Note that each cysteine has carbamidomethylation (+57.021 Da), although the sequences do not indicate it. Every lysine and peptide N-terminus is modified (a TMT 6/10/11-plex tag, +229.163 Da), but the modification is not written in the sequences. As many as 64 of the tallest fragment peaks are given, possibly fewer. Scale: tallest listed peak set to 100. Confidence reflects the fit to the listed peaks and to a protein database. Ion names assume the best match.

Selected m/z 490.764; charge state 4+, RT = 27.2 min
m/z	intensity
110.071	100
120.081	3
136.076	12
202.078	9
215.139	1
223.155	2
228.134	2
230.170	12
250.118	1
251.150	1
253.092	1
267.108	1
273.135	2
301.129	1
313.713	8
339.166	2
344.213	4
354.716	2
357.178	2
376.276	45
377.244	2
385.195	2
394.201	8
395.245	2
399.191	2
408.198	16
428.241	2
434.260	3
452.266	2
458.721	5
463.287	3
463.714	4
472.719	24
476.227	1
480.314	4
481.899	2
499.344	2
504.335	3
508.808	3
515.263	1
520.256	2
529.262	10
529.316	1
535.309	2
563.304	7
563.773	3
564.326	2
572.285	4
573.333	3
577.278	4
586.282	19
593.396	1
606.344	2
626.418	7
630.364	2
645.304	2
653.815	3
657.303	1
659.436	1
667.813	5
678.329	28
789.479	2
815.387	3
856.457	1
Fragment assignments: y1 376.28, y3 626.42, y3++ 313.71, y4 789.48, y4++ 395.25, y5++ 452.27, y6++ 508.81, y7++ 573.33, y8+++ 428.24, b2 434.26, b3 563.30, b4 678.33, b5 815.39, b5++ 408.20, b6++ 472.72, b7++ 529.26, b8++ 586.28, b9++ 667.81, y7-H2O++ 564.33, b5-H2O++ 399.19, b6-H2O++ 463.71, b7-H2O++ 520.26, b8-H2O++ 577.28, a3 535.31, int(HL-CO) 223.16, int(LN) 228.13, int(HL) 251.15, int(DH) 253.09, int(HE) 267.11, int(YH-CO) 273.14, int(YH) 301.13, int(ELN-H2O) 339.17, int(ELN) 357.18, immonium H 110.07, immonium F 120.08, immonium Y 136.08, cleaved tag 230.17
Shortlist:
- FGEDHELNYHLK (99%)
Mods: only the fixed ones
Molecular formula: C84[13C]8H136N20[15N]2O25
Explained intensity: 82%
Protein match: Large ribosomal subunit protein bL21 (rplU, A0A411DPG2)
Neutral mass: 1959.027 Da
Cleavage: one end was not made by the enzyme

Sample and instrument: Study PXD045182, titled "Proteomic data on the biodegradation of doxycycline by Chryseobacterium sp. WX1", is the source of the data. The sample is from Chryseobacterium sp. P567. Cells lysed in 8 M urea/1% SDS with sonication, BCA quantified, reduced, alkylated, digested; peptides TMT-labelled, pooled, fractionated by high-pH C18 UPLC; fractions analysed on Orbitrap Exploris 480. Sample details: strain: WX1; material: cells; time: 24 h; medium: doxycycline degradation medium. The peptides result from digestion with trypsin. The instrument was Orbitrap Exploris 480, and the fragmentation method was HCD.